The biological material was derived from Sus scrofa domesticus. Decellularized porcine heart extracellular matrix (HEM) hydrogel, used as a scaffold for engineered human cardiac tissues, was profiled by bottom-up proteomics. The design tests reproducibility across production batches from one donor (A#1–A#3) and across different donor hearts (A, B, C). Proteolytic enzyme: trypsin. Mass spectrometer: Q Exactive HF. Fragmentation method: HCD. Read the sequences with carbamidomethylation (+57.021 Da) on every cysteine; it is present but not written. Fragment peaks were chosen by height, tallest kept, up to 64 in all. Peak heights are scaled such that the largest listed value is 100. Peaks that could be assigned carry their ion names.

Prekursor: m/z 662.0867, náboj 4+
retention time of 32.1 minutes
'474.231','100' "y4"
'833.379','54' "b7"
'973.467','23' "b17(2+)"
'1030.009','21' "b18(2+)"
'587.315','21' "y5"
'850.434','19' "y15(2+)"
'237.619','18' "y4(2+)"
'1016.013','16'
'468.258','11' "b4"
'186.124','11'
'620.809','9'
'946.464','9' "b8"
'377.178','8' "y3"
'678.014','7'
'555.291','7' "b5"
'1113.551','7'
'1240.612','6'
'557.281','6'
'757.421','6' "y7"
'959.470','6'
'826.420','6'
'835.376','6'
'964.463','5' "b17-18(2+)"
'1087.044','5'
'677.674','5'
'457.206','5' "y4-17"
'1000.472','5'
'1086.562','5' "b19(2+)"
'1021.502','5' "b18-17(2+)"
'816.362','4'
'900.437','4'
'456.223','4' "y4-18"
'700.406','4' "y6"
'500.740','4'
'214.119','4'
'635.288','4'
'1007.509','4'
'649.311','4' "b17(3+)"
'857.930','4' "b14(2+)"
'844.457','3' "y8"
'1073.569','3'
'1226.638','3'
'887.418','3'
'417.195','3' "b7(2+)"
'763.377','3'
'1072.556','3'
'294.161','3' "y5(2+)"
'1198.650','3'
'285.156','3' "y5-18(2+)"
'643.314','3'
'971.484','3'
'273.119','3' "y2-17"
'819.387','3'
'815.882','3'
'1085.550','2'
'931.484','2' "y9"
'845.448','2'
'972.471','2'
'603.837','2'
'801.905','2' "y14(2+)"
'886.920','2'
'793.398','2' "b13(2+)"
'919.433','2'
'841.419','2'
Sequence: RPVDSYDIPKREEESSGLLPSDR (confidence 99%)
PTMs: none
Formula: C112H181N33O41
Calculated mass: 2644.3093 Da
Precursor mass error: +3.2 ppm
Bond coverage: 13 of 22
Precursor neutral mass: 2644.318 Da
Stretches of unproven order: R1-D4, Y6-D7, K10-E13, S21-R23